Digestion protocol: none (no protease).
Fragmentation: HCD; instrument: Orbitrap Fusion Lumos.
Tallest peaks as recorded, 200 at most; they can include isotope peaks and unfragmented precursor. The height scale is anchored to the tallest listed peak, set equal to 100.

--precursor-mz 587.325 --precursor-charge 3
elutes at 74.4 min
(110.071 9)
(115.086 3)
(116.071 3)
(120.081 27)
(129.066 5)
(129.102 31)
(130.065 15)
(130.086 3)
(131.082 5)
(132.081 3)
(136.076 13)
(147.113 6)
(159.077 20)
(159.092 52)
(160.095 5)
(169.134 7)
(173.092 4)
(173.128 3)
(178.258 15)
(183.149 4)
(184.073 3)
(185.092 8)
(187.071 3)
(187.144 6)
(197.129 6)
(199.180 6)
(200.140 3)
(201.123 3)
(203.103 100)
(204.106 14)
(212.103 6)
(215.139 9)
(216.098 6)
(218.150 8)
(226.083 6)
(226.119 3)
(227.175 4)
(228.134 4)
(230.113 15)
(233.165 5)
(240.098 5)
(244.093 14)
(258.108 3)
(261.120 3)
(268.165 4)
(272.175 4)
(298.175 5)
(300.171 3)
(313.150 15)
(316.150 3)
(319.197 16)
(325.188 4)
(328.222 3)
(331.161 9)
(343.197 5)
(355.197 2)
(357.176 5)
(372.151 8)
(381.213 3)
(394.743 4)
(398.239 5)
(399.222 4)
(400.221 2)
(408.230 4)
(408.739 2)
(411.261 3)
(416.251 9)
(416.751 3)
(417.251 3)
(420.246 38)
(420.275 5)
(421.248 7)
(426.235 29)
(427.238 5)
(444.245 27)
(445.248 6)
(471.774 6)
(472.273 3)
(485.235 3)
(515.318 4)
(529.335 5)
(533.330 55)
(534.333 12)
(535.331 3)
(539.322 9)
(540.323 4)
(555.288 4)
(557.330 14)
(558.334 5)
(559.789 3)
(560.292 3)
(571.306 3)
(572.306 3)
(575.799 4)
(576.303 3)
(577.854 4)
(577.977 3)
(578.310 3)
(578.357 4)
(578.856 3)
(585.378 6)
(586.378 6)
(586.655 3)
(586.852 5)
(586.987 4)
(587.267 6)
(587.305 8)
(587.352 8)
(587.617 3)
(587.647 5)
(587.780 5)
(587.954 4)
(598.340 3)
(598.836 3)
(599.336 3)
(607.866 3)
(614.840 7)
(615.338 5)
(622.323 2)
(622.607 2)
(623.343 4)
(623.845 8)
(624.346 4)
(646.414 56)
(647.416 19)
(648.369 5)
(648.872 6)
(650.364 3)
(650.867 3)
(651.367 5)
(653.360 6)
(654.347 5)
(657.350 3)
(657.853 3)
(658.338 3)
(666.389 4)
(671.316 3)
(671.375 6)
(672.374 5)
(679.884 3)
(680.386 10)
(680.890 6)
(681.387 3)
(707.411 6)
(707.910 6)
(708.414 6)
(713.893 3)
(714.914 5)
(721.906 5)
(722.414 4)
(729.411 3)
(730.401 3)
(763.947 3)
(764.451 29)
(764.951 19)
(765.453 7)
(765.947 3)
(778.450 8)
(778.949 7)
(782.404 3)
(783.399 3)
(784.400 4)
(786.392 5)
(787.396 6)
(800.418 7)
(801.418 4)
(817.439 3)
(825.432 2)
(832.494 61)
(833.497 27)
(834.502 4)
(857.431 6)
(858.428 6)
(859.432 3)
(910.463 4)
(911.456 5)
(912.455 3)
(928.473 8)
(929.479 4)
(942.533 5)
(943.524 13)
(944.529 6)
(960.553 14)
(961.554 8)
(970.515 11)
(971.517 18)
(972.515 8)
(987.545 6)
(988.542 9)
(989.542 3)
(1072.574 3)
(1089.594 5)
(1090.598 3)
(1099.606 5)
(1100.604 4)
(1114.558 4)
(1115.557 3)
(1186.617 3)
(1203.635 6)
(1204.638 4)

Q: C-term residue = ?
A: Residue: lysine (K).

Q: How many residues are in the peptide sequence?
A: The peptide is 16 residues long.

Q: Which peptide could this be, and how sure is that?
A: TGATLINEQWLLTTAK
Est. probability: 0.99

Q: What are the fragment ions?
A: 129.066 int GA, 129.102 y(1)-H2O, 130.086 y(1)-NH3, 131.082 a(2), 147.113 y(1), 159.077 b(2), 159.092 imm. W, 160.095 imm. W 13C, 173.092 int AT, 187.144 int TL-CO, 197.129 int TL-H2O, 199.180 int LI-CO, 200.140 y(2)-H2O, 201.123 y(2)-NH3, 212.103 b(3)-H2O, 215.139 int TL, 216.098 int NE-CO, 218.150 y(2), 226.083 int NE-H2O, 227.175 int LI, 228.134 int IN, 230.113 b(3), 240.098 int EQ-H2O, 244.093 int NE, 258.108 int EQ, 272.175 int WL-CO, 300.171 int WL, 313.150 b(4)-H2O, 319.197 y(3), 328.222 int TLI, 331.161 b(4), 343.197 int GATL, 357.176 int INE, 372.151 int NEQ, 416.251 a(5), 417.251 a(5) 13C, 420.246 y(4), 421.248 y(4) 13C, 426.235 b(5)-H2O, 427.238 b(5)-H2O 13C, 444.245 b(5), 445.248 b(5) 13C, 471.774 y(8)-H2O^2+, 472.273 y(8)-H2O^2+ 13C, 485.235 int INEQ, 515.318 y(5)-H2O, 529.335 a(6), 533.330 y(5), 534.333 y(5) 13C, 535.331 y(5) 13C2, 539.322 b(6)-H2O, 540.323 b(6)-H2O 13C, 557.330 b(6), 558.334 b(6) 13C, 646.414 y(6), 647.416 y(6) 13C, 653.360 b(7)-H2O, 654.347 b(7)-NH3, 671.375 b(7), 672.374 b(7) 13C, 782.404 b(8)-H2O, 800.418 b(8), 801.418 b(8) 13C, 832.494 y(7), 833.497 y(7) 13C, 834.502 y(7) 13C2, 910.463 b(9)-H2O, 911.456 b(9)-NH3, 912.455 b(9)-NH3 13C, 928.473 b(9), 929.479 b(9) 13C, 942.533 y(8)-H2O, 943.524 y(8)-NH3, 944.529 y(8)-NH3 13C, 960.553 y(8), 961.554 y(8) 13C, 1072.574 y(9)-NH3, 1089.594 y(9), 1090.598 y(9) 13C, 1114.558 b(10), 1115.557 b(10) 13C, 1186.617 y(10)-NH3, 1203.635 y(10), 1204.638 y(10) 13C
Probable second peptide in the scan: ERQMLQALKFLPVPS (3+, m/z 586.33): 203.103 y(2), 399.222 y(4), 658.338 b(5), 786.392 b(6), 857.431 b(7), 970.515 b(8)